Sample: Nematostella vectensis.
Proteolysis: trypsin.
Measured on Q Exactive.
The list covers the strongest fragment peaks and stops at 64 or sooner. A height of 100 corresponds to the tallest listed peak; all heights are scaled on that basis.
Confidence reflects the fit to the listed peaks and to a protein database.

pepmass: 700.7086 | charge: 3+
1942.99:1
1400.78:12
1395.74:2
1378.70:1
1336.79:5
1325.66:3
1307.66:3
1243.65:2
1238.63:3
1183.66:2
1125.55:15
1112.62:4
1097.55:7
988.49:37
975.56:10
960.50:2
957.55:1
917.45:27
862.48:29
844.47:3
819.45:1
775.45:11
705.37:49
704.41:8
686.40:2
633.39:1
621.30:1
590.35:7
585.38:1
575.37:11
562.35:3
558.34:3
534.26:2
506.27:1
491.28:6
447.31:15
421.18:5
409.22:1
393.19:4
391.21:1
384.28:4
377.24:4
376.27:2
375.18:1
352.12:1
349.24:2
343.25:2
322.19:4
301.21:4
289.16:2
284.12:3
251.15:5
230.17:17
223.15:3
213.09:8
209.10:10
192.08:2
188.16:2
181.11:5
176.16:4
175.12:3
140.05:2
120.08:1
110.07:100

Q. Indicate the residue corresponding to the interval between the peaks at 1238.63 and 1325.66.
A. gap=87.03; residue=serine (S); residue mass=87.03

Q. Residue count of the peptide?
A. 15 residues long.

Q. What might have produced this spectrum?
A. (tmt)-FNVDPDAHLSAEQK(tmt)A [secure, 99%]

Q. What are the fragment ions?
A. 110.07 [imm H]; 120.08 [imm F]; 181.11 [int. AH-CO]; 209.10 [int. AH]; 213.09 [int. DP]; 223.15 [int. HL-CO]; 230.17 [intact tag]; 251.15 [int. HL]; 284.12 [int. PDA]; 322.19 [int. AHL]; 349.24 [a1+]; 377.24 [b1+]; 409.22 [int. AHLS]; 421.18 [int. PDAH]; 447.31 [y2+]; 491.28 [b2+]; 534.26 [int. PDAHL]; 558.34 [y3-NH3+]; 562.35 [a3+]; 575.37 [y3+]; 590.35 [b3+]; 621.30 [int. PDAHLS]; 686.40 [y4-H2O+]; 704.41 [y4+]; 705.37 [b4+]; 775.45 [y5+]; 844.47 [y6-H2O+]; 862.48 [y6+]; 917.45 [b6+]; 957.55 [y7-H2O+]; 960.50 [a7+]; 975.56 [y7+]; 988.49 [b7+]; 1097.55 [a8+]; 1112.62 [y8+]; 1125.55 [b8+]; 1183.66 [y9+]; 1238.63 [b9+]; 1307.66 [b10-H2O+]; 1325.66 [b10+]; 1378.70 [b11-H2O+]; 1395.74 [y11+]

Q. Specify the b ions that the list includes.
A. b1, b2, b3, b4, b6, b7, b8, b9 and b10.

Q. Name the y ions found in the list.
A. y2, y3, y4, y5, y6, y7, y8, y9 and y11.

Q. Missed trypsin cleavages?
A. 1, namely after K14.